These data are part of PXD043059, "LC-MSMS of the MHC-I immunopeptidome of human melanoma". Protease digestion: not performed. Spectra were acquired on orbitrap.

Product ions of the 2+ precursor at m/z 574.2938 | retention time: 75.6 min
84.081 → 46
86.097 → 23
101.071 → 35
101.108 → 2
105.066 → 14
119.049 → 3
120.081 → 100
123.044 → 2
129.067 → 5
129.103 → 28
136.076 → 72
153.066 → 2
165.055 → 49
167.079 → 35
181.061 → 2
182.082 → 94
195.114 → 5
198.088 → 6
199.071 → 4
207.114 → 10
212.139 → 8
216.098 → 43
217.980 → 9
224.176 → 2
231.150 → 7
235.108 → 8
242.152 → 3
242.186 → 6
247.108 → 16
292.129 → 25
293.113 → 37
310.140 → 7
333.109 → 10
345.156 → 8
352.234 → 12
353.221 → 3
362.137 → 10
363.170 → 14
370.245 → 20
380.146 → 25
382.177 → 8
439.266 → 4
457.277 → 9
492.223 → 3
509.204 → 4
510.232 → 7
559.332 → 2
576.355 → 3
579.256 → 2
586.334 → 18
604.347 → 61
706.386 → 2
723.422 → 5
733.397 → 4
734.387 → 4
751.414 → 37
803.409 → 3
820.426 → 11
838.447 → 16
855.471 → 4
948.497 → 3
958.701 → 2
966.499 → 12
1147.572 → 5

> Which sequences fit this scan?
KLQSFFSQY
Probability correct: 99%

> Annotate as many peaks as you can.
immonium K-17	84.081
immonium L/I	86.097
immonium Q	101.071
a(1)	101.108
immonium F	120.081
immonium Y	136.076
y(1)	182.082
QS-18 internal	198.088
SF-28 internal	207.114
QS internal	216.098
b(2)-18	224.176
SF internal	235.108
LQ internal	242.152
b(2)	242.186
y(2)-18	292.129
y(2)-17	293.113
y(2)	310.140
QSF-18 internal	345.156
b(3)-18	352.234
b(3)-17	353.221
QSF internal	363.170
b(3)	370.245
y(3)-17	380.146
SFF internal	382.177
b(4)-18	439.266
b(4)	457.277
QSFF internal	510.232
a(5)	576.355
b(5)-18	586.334
b(5)	604.347
a(6)	723.422
b(6)-18	733.397
b(6)-17	734.387
b(6)	751.414
b(7)	838.447
b(8)-18	948.497
b(8)	966.499
prec	1147.572

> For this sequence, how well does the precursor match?
From the calculated m/z, 574.2928, an error of +1.8 ppm follows.